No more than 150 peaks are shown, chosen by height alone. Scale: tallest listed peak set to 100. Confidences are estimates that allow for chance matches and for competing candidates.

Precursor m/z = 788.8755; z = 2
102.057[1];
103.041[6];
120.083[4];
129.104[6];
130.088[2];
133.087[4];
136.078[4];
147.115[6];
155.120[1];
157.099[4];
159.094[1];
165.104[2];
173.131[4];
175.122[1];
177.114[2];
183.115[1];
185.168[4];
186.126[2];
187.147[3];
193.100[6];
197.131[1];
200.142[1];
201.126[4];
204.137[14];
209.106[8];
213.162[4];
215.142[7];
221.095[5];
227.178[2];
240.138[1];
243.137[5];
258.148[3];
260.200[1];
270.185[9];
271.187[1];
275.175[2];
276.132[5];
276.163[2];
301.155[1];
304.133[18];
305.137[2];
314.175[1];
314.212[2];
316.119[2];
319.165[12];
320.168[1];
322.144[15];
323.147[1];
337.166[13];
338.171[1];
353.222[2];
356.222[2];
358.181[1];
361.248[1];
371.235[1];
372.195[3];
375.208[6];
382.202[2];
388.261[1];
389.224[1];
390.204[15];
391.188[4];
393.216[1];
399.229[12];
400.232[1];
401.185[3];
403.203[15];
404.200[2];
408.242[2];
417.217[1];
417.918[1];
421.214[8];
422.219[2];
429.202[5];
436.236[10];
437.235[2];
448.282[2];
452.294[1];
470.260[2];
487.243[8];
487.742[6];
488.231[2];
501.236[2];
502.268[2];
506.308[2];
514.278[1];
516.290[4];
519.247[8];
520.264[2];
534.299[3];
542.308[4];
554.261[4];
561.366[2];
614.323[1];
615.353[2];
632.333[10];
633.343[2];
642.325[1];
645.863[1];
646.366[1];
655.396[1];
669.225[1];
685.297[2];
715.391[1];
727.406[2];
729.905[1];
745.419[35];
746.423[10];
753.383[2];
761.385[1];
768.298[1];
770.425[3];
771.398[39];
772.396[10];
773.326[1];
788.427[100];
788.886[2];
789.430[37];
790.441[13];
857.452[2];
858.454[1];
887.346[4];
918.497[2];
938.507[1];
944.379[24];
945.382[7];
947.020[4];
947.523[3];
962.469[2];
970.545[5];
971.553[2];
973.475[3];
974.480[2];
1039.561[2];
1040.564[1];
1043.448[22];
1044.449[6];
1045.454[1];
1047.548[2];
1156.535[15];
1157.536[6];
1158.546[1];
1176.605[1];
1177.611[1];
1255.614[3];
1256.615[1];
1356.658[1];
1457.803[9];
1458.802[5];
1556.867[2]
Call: GYTVIVGDSMYDEK
Reliability: 99%
Other candidates: -
Mods: none
Molecular formula: C69H105N15O25S
Precursor error: +15.1 ppm
Matched intensity: 27%
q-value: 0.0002
Measured neutral mass: 1575.736 Da
Fragment matches: 102.057 imm. E | 129.104 y1-H2O | 130.088 y1-NH3 | 136.078 imm. Y | 147.115 y1 | 193.100 a2 | 221.095 b2 | 258.148 y2-H2O | 270.185 IVG internal | 271.187 IVG internal isotope | 304.133 b3-H2O | 305.137 b3-H2O isotope | 314.212 TVI internal | 322.144 b3 | 323.147 b3 isotope | 391.188 y3 | 393.216 a4 | 403.203 b4-H2O | 421.214 b4 | 422.219 b4 isotope | 506.308 a5 | 516.290 b5-H2O | 534.299 b5 | 615.353 b6-H2O | 685.297 y5 | 944.379 y8 | 945.382 y8 isotope | 1043.448 y9 | 1044.449 y9 isotope | 1045.454 y9 2nd isotope | 1156.535 y10 | 1157.536 y10 isotope | 1158.546 y10 2nd isotope | 1255.614 y11 | 1256.615 y11 isotope | 1356.658 y12

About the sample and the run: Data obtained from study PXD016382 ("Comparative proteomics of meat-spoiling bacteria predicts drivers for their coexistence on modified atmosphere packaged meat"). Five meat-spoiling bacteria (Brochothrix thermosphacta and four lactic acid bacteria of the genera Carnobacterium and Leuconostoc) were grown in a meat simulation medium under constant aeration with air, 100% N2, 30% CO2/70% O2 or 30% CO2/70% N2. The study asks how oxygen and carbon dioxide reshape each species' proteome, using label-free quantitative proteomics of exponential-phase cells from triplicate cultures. The sample: material: bacterial cells; medium: meat simulation medium; time: exponential growth phase. The protease used was trypsin. How were the spectra acquired? On Q Exactive HF-X, using HCD.